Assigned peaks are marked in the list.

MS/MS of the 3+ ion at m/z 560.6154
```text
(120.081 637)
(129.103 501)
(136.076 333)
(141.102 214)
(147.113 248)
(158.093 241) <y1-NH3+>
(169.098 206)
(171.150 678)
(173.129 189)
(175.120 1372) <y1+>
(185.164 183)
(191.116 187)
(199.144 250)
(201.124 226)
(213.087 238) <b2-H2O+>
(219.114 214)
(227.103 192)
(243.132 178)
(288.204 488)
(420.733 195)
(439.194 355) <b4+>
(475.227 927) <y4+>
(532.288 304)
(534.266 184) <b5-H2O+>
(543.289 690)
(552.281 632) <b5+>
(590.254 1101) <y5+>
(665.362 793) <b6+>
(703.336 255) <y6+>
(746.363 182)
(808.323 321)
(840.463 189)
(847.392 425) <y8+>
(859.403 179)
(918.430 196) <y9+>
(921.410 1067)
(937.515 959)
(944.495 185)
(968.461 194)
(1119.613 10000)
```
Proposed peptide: ETHALLPAGSLDGQDR (near certain)
Error: -1.8 ppm
Intensity explained: 26%
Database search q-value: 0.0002
Protein match: 15-cis-phytoene desaturase (pds2, A0ABY3YW43)
Protein's organism: Streptomyces rimosus
Measured neutral mass: 1678.824 Da
Order not fixed by the main ion series: E1-A4, G9-S10, G13-D15

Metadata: The origin of the sample is Streptomyces rimosus subsp. rimosus. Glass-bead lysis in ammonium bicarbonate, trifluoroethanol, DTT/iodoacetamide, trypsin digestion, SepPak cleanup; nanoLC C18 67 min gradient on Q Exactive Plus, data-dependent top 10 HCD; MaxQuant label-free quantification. Sample details: material: cells. Protease used: trypsin. Where isotope peaks gave a fragment's charge, it was converted to its singly charged m/z.